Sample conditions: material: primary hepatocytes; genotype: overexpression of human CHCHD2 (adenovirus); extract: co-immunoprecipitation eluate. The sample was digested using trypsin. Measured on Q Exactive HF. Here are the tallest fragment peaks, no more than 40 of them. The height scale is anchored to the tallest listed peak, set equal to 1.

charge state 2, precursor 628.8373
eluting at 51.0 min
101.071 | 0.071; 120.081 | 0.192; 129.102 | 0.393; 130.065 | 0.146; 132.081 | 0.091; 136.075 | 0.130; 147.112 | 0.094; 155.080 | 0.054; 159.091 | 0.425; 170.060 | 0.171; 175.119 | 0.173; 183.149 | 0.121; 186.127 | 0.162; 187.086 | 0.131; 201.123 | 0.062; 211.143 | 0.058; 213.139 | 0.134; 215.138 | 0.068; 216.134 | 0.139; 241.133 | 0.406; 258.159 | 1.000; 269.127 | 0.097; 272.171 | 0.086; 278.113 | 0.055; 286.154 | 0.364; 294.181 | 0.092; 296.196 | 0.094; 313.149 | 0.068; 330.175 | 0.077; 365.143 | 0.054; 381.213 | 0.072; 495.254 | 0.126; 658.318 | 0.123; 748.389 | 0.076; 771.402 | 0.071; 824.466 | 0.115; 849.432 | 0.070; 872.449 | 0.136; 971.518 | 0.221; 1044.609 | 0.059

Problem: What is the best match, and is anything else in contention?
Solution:
  WVVTLYNSKF	99%

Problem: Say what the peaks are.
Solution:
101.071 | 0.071 ?; 120.081 | 0.192 imm. F; 129.102 | 0.393 ?; 130.065 | 0.146 ?; 132.081 | 0.091 ?; 136.075 | 0.130 imm. Y; 147.112 | 0.094 ?; 155.080 | 0.054 ?; 159.091 | 0.425 imm. W; 170.060 | 0.171 ?; 175.119 | 0.173 ?; 183.149 | 0.121 ?; 186.127 | 0.162 ?; 187.086 | 0.131 ?; 201.123 | 0.062 int. VT; 211.143 | 0.058 ?; 213.139 | 0.134 ?; 215.138 | 0.068 int. TL; 216.134 | 0.139 int. SK; 241.133 | 0.406 ?; 258.159 | 1.000 a2; 269.127 | 0.097 ?; 272.171 | 0.086 ?; 278.113 | 0.055 int. YN; 286.154 | 0.364 b2; 294.181 | 0.092 y2; 296.196 | 0.094 ?; 313.149 | 0.068 ?; 330.175 | 0.077 int. NSK; 365.143 | 0.054 int. YNS; 381.213 | 0.072 y3; 495.254 | 0.126 y4; 658.318 | 0.123 y5; 748.389 | 0.076 ?; 771.402 | 0.071 y6; 824.466 | 0.115 ?; 849.432 | 0.070 ?; 872.449 | 0.136 y7; 971.518 | 0.221 y8; 1044.609 | 0.059 ?

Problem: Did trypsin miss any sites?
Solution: The count is 1, after K9.